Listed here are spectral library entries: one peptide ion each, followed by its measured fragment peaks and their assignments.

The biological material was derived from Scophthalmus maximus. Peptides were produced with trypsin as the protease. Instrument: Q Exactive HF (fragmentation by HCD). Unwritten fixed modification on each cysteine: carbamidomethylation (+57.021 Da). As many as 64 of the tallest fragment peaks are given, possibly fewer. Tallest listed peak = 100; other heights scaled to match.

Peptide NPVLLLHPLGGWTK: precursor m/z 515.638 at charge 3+
110.071 55 Imm-H
120.081 25
129.102 24 y_1-H2O
130.065 10
130.086 12 y_1-NH3
143.119 12 internal LG-CO
147.113 17 y_1
159.091 11 Imm-W
166.061 6
169.133 23 internal PV-CO
171.114 5 internal LG
175.119 13
183.149 10 internal PL-CO
184.108 8 a_2
185.165 8 internal VL-CO
195.076 6 b_2-NH3
196.059 5
197.129 9 internal PV
199.181 10
211.144 6 internal PL
212.103 14 b_2
213.159 6 internal VL
215.137 4
223.156 6 internal LH-CO
225.970 9
234.125 5
248.163 8 y_2
251.151 27 internal LH
277.119 13
292.202 10
294.145 7 b_3-NH3
311.172 18 b_3
320.196 39
337.228 5
348.195 7
357.232 12
364.235 13 internal LLH
377.218 8
379.713 46 y_7++
407.232 5 b_4-NH3
423.295 5 internal PVLL
430.765 8
439.236 5 y_8-H2O++
448.242 25 y_8++
448.599 17
477.319 10 internal LLLH
477.623 20 y_13+++
477.956 20 y_13+++ isotope
481.290 6
504.285 65
539.311 6
548.285 24 y_5
561.330 32 y_10++
616.375 14
617.870 34 y_11++
618.370 36 y_11++ isotope
661.370 16 y_6
667.405 15 y_12++
668.394 8
713.452 10
758.419 100 y_7
877.455 6
895.479 11 y_8
1009.571 6
Estimated probability: 99%

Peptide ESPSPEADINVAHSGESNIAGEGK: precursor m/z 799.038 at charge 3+
110.071 11 Imm-H
110.887 7
110.944 7
120.081 8
129.102 10 y_1-H2O
136.076 7
157.097 27 internal SP-CO
175.119 6
185.092 37 internal SP
189.087 10 a_2
191.395 6
204.134 6 y_2
227.103 7 internal PE
383.154 9 b_4-H2O
461.236 5 y_5
478.196 5
659.657 9
665.654 90
694.662 12 y_21+++
721.011 9
727.015 27 y_22+++
733.865 6
791.908 6 y_16++
793.034 6 parent-H2O+++
794.649 6
849.403 13 y_17++
849.917 10
884.928 30 y_18++
885.946 7
886.449 8
949.446 13 y_19++
961.449 9 y_10
988.969 11 y_20-H2O++
989.469 16 y_20-NH3++
997.978 100 y_20++
1041.497 17 y_21++
1046.474 12
1048.490 11 y_11
1081.504 8 y_22-NH3++
1090.023 15 y_22++
1090.511 26
1185.541 13 y_12
1256.575 8 y_13
1257.585 9 y_13 isotope
1829.806 7
Estimated probability: 99%

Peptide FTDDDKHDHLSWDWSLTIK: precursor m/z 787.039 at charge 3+
110.072 9 Imm-H
120.081 100 Imm-F
129.102 23 y_1-H2O
130.066 7
130.086 14 y_1-NH3
147.113 32 y_1
159.092 8 Imm-W
176.107 31
221.128 52 a_2
249.123 28 b_2
260.198 14 y_2
350.135 7
361.244 15 y_3
539.232 9
542.227 13
556.225 19 b_9++
561.361 10 y_5
594.208 7 b_5
598.770 31
603.762 6 b_10-H2O++
612.767 35 b_10++
647.280 7 b_11-H2O++
656.284 18 b_11++
693.366 10 y_11++
704.330 11 y_17+++
732.009 9
738.017 23 y_18+++
738.349 35 y_18+++ isotope
747.441 26 y_6
775.356 8
781.038 27 parent-H2O+++
806.836 18 b_13++
819.414 10 y_13++
841.340 6 b_7-H2O
862.469 21 y_7
883.454 13 y_14++
917.405 7
934.387 6 b_15-H2O++
934.895 10 b_15-NH3++
940.959 7 y_15++
941.471 13
943.397 12 b_15++
948.448 7
971.461 6
974.386 13 b_8
976.410 9
991.428 7 b_16-NH3++
998.485 11 y_16++
999.950 7 b_16++
1041.460 13 b_17-H2O++
1042.442 11
1046.995 11 y_17-H2O++
1048.541 27 y_8
1050.466 9 b_17++
1051.449 6
1056.001 51 y_17++
1097.525 8 y_18-H2O++
1098.012 12 b_18-H2O++
1098.489 9 b_18-NH3++
1106.525 25 y_18++
1111.469 8
1135.576 59 y_9
1248.669 14 y_10
1385.711 7 y_11
Estimated probability: 99%

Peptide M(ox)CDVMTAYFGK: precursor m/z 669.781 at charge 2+
110.071 13
120.081 65 Imm-F
129.102 23 y_1-H2O
130.086 9 y_1-NH3
136.075 21 Imm-Y
147.113 18 y_1
159.092 8
165.070 13
173.129 7
175.119 14
183.113 8
201.123 26
204.134 11 y_2
207.112 21
229.118 32
235.108 17
238.083 9
254.160 7
256.093 7
260.197 7
287.136 7
308.075 7 b_2
316.166 9
337.151 11
345.139 7
351.203 13 y_3
423.102 10 b_3
448.231 9
476.239 7
514.266 7 y_4
522.171 7 b_4
547.306 24
585.303 7 y_5
618.339 16
637.781 8 parent-CH4SO++
638.290 9
652.249 20
686.354 14 y_6
732.381 27
733.402 22
773.909 8
776.422 91
811.942 18
817.394 19 y_7
829.419 8
831.949 8
833.423 34
834.451 35
838.430 14
840.453 49
861.944 7
882.462 9
887.964 13
890.978 100
916.461 13 y_8
931.477 16
939.482 17
947.537 7
948.492 46
1031.502 11 y_9
1075.604 7
1077.563 8
1190.634 9
1298.686 10
Estimated probability: 99%

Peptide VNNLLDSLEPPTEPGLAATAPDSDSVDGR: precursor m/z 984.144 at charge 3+
110.071 8
120.081 17
129.102 10
136.076 11
147.113 11
155.082 8 internal PG
175.118 7 y_1
199.108 9 internal PT
221.129 14
225.962 10
232.141 16 y_2
268.165 9 internal PGL
328.161 7 b_3
339.206 6
407.193 8
425.208 20
441.245 10 b_4
474.207 17 y_9++
493.274 8
533.272 13 y_5
579.274 8 internal PPTEPG
594.303 7
692.362 9
735.332 16 y_7
756.382 8 b_7
763.398 18
764.866 19 y_16++
834.428 17
852.440 10 b_8-NH3
869.463 10 b_8
899.442 7
901.091 13
901.426 41
917.469 13
918.459 10
935.484 13
947.407 100 y_9
963.484 14
967.955 21 y_20-H2O++
976.964 77 y_20++
978.827 8
979.179 8
980.496 15 b_9-H2O
981.486 13 b_9-NH3
988.508 13
998.518 36 b_9
1018.451 29 y_10
1054.496 9
1119.487 32 y_11
1120.506 17
1138.520 26
1140.036 8
1142.539 6
1190.537 24 y_12
1195.539 10
1252.590 9
1261.563 19 y_13
1351.156 10
1351.633 15
1422.717 12 b_13
1528.708 12 y_16
1529.739 7
1541.831 6
1542.822 9
Estimated probability: 99%

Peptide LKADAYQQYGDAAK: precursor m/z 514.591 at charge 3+
110.071 10
120.081 79
129.066 8
129.102 29 y_1-H2O
136.076 59 Imm-Y
143.118 100
147.113 11 y_1
165.102 19
171.113 30
175.120 8
218.150 6 y_2
232.142 6
258.109 9 internal ADA
276.133 24
289.188 8 y_3
292.129 5
317.682 14
392.172 9
394.157 5
403.163 6
405.178 9
436.227 8
452.198 7
457.858 7
461.236 23 y_5
464.735 5
472.292 6
475.211 8
484.194 11
499.289 9 b_5
507.717 9
516.723 9
539.208 6
539.713 12
548.718 21
549.228 8
571.741 9
572.236 22
580.751 6
603.741 13
604.237 31
612.267 10
612.747 12
613.259 8
624.299 32 y_6
636.758 9
643.321 9
654.283 26
662.349 12 b_6
676.265 18
677.281 7
686.281 47
734.374 8
735.335 15 y_7-NH3
740.335 8
752.360 12 y_7
790.414 7 b_7
804.325 8
846.363 11
863.396 8 y_8-NH3
903.399 8
967.398 8
1032.431 10
1096.439 11
Estimated probability: 99%